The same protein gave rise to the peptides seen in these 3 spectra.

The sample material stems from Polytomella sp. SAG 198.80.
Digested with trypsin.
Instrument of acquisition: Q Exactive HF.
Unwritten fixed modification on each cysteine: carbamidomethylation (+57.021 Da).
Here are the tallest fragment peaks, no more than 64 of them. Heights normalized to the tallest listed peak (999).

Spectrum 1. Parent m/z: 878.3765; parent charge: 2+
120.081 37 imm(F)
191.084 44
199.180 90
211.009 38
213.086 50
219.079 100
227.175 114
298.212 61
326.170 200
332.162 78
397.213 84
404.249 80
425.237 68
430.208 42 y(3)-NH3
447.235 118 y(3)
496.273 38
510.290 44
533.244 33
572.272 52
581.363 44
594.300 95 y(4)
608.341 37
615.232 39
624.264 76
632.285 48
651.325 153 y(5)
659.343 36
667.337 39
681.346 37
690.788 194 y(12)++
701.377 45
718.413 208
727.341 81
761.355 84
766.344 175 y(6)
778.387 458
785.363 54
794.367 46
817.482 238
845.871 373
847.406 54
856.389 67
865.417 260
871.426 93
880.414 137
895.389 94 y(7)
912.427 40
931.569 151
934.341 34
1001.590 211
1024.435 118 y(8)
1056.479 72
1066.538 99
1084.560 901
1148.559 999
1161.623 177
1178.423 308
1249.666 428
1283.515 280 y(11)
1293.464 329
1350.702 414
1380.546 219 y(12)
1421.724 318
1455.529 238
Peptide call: LDFPGSDEEN(deam)GFWNK
ID confidence: near certain

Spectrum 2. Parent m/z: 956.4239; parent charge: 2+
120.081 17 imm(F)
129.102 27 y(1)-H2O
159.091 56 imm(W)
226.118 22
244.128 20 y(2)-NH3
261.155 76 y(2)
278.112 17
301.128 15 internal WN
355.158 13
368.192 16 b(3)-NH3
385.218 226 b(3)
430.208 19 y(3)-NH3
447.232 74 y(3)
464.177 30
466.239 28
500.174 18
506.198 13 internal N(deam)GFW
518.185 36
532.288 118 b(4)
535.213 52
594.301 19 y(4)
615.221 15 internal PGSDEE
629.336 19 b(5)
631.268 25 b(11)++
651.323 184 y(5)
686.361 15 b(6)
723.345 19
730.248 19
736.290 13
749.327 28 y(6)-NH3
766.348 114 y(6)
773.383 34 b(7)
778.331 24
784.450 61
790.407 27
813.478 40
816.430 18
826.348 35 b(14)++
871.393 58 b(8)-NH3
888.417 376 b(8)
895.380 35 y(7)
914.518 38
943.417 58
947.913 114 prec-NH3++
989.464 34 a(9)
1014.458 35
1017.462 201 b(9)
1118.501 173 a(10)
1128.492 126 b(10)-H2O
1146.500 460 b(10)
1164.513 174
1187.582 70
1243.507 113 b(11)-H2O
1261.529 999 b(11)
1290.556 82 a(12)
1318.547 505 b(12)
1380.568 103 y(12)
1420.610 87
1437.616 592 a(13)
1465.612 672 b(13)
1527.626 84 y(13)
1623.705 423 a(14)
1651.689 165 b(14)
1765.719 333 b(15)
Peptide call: RLDFPGSDEEN(deam)GFWNK
ID confidence: near certain

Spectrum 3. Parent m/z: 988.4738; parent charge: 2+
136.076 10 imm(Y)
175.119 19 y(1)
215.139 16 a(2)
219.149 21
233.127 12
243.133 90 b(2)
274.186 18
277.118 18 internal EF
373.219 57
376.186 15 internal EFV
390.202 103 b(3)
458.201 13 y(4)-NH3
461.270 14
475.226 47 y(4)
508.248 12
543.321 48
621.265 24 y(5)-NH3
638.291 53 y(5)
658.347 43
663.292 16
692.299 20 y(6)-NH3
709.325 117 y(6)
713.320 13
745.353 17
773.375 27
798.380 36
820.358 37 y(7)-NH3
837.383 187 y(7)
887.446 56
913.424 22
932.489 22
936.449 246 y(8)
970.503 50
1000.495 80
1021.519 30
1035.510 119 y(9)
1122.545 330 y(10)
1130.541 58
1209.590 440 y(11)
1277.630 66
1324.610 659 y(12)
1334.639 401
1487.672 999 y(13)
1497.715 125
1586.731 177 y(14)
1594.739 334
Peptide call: IEFVYN(deam)SSVVQAYGNER
ID confidence: near certain

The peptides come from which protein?
Thioredoxin reductase (PPAR00522_LOCUS14287, A0A7S0V3V0, Polytomella parva).

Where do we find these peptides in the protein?
RLDFPGSDEENGFWNK (124-139), LDFPGSDEENGFWNK (125-139), IEFVYNSSVVQAYGNER (207-223).

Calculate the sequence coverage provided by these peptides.
Out of 322 residues, 33; that is 10%.